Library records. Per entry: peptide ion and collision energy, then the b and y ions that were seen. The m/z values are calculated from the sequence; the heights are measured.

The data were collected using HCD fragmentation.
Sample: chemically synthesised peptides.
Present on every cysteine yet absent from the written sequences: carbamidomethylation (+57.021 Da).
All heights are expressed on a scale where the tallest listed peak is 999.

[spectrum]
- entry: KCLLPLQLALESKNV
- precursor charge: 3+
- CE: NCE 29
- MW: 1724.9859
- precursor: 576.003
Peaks
118.0863, 90 [y1];
232.1292, 130 [y2];
258.1541, 20 [b4^2];
289.1329, 30 [b2];
306.6805, 509 [b5^2];
345.1951, 100 [y6^2];
360.2242, 160 [y3];
363.2226, 160 [b6^2];
380.7136, 30 [y7^2];
402.2169, 110 [b3];
427.2519, 619 [b7^2];
437.2556, 40 [y8^2];
447.2562, 380 [y4];
483.7939, 350 [b8^2];
501.2849, 20 [y9^2];
515.3010, 999 [b4];
519.3124, 210 [b9^2];
576.2988, 639 [y5];
606.3533, 40 [y11^2];
612.3538, 90 [b5];
640.3758, 20 [b11^2];
689.3828, 619 [y6];
725.4379, 569 [b6];
747.9393, 20 [b13^2];
760.4199, 509 [y7];
804.9608, 190 [b14^2];
853.4964, 809 [b7];
873.5040, 320 [y8];
966.5805, 140 [b8];
1001.5626, 40 [y9];
1037.6176, 170 [b9];
1150.7017, 20 [b10];
1279.7443, 30 [b11]

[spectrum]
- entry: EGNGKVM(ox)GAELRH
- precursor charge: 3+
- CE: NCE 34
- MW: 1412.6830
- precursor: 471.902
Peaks
156.0768, 619 [y1];
187.0713, 70 [b2];
213.1346, 130 [y3^2];
277.6559, 80 [y4^2];
301.1143, 20 [b3];
312.1779, 210 [y2];
313.1745, 130 [y5^2];
341.6852, 140 [y6^2];
415.2029, 230 [y7^2];
425.2619, 769 [y3];
464.7371, 190 [y8^2];
528.7845, 220 [y9^2];
554.3045, 999 [y4];
557.2953, 509 [y10^2];
585.2991, 20 [b6];
614.3168, 80 [y11^2];
625.3416, 270 [y5];
642.8275, 130 [y12^2];
682.3631, 959 [y6];
829.3985, 250 [y7];
928.4669, 140 [y8]

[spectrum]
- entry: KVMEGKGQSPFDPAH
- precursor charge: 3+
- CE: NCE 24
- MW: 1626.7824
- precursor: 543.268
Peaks
156.0768, 749 [y1];
228.1707, 125 [b2];
324.1666, 874 [y3];
342.1610, 250 [y6^2];
652.8188, 999 [b12^2];
683.3148, 250 [y6];
700.8168, 874 [y13^2];
736.8638, 500 [b14^2];
750.3510, 500 [y14^2]

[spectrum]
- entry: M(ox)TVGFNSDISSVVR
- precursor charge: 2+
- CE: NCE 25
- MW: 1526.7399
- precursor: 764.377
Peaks
175.1190, 50 [y1];
249.0903, 400 [b2];
274.1874, 60 [y2];
348.1588, 280 [b3];
373.2558, 20 [y3];
405.1802, 80 [b4];
460.2878, 60 [y4];
547.3198, 190 [y5];
552.2487, 50 [b5];
590.8015, 20 [y11^2];
640.3357, 150 [y12^2];
660.4039, 100 [y6];
666.2916, 30 [b6];
753.3236, 20 [b7];
775.4308, 110 [y7];
862.4629, 250 [y8];
976.5058, 450 [y9];
981.4346, 20 [b9];
1123.5742, 200 [y10];
1180.5957, 999 [y11];
1279.6641, 270 [y12];
1380.7118, 40 [y13]

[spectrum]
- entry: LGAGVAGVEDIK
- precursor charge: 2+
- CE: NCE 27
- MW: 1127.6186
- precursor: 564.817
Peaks
147.1128, 60 [y1];
171.1128, 270 [b2];
242.1499, 140 [b3];
260.1969, 190 [y2];
299.1714, 170 [b4];
375.2238, 40 [y3];
398.2398, 230 [b5];
415.7346, 20 [y8^2];
469.2769, 90 [b6];
479.7638, 60 [y10^2];
504.2664, 70 [y4];
508.2746, 40 [y11^2];
526.2984, 10 [b7];
603.3348, 50 [y5];
625.3668, 20 [b8];
660.3563, 490 [y6];
731.3934, 999 [y7];
830.4618, 120 [y8];
869.4363, 70 [b10];
887.4833, 280 [y9];
958.5204, 120 [y10];
1015.5419, 210 [y11]

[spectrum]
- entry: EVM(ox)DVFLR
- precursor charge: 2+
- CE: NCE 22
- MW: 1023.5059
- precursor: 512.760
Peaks
229.1183, 170 [b2];
376.1537, 60 [b3];
398.7047, 669 [y6^2];
435.2714, 999 [y3];
448.2390, 80 [y7^2];
491.1806, 20 [b4];
534.3398, 240 [y4];
590.2490, 50 [b5];
649.3668, 729 [y5];
796.4022, 509 [y6]

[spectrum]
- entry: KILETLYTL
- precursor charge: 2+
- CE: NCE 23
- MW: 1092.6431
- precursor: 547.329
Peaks
132.1019, 460 [y1];
233.1496, 999 [y2];
242.1863, 40 [b2];
349.7260, 10 [b6^2];
355.2704, 90 [b3];
396.2129, 140 [y3];
431.2577, 80 [b7^2];
481.7815, 300 [b8^2];
484.3130, 120 [b4];
509.2970, 20 [y4];
585.3607, 90 [b5];
610.3447, 50 [y5];
698.4447, 440 [b6];
739.3873, 30 [y6];
852.4713, 20 [y7];
861.5081, 979 [b7];
962.5557, 599 [b8]